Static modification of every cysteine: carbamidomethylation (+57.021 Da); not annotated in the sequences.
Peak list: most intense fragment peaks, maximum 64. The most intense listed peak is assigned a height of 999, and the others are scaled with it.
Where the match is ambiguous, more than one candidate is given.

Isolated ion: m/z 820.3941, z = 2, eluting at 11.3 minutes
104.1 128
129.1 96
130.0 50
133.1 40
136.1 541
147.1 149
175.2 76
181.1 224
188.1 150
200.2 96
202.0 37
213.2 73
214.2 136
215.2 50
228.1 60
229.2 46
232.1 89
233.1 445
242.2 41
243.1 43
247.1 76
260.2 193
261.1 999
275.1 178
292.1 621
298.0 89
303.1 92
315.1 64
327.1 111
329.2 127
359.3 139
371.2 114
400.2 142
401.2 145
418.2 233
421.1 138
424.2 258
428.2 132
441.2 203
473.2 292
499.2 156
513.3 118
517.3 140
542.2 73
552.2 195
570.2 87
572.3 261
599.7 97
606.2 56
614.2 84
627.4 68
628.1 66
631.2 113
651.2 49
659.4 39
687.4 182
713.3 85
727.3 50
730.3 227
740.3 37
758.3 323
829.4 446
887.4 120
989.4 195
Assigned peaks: 147.1 = y1, 260.2 = y2, 359.3 = y3, 473.2 = y4, 572.3 = y5, 687.4 = y6, 758.3 = y7, 829.4 = y8, 989.4 = y9, 261.1 = b2, 424.2 = b3, 552.2 = b4, 651.2 = b5, 129.1 = y1-H2O, 242.2 = y2-H2O, 740.3 = y7-H2O, 233.1 = a2, 136.1 = imm Y
Peptide: MEYQVCAADVNVLK
How sure: confident
Could also be: none
Calculated monoisotopic mass: 1638.7746 Da | Error: -0.6 ppm | Matched intensity: 48% | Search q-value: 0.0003 | Order taken from the database: M1-E2

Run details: The proteins had been digested by trypsin. Instrument | Orbitrap Fusion Lumos. Fragment tolerance: 0.5 m/z.